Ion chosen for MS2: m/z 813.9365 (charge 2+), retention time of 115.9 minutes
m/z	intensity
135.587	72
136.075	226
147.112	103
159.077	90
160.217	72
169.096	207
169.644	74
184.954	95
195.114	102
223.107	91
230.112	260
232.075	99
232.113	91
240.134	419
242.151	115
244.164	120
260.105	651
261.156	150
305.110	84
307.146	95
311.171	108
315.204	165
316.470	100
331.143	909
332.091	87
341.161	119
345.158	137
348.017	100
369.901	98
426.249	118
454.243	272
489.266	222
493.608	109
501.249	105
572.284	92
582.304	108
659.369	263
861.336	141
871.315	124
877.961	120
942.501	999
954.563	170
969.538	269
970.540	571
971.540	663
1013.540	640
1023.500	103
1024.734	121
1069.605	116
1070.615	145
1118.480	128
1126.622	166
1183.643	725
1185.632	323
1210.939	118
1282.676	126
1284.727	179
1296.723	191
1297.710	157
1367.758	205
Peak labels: 147.112 [y1], 169.096 [int AP], 232.075 [int C[Carbamidomethyl]A], 232.113 [a2], 242.151 [int AIG], 260.105 [b2], 261.156 [y2], 331.143 [b3], 341.161 [int PWG], 345.158 [int C[Carbamidomethyl]AI], 454.243 [int PWGI], 489.266 [y4], 501.249 [b5], 659.369 [y6], 942.501 [y8], 1013.540 [y9], 1126.622 [y10], 1183.643 [y11], 1296.723 [y12], 1367.758 [y13]
Top hit: VC[Carbamidomethyl]AIGIAPWGIVENK [99%]
Formula: C74H119N19O20S | Precursor mass error: -0.9 ppm | Matched intensity: 50% | Cleavages seen: 10 of 14 | From protein: Transient receptor potential cation channel subfamily M member 1 (TRPM1, Q7Z4N2) | Precursor neutral mass: 1625.858 Da

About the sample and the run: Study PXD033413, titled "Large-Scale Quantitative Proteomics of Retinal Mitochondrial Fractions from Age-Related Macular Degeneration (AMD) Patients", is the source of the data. This one is from Homo sapiens. Sample details: material: retinal pigment epithelium, organelle-enriched fraction; clinical group: no AMD (Minnesota Grading System stage 1). Digestion protease: trypsin. Mass spectrometer used: Orbitrap Fusion Lumos.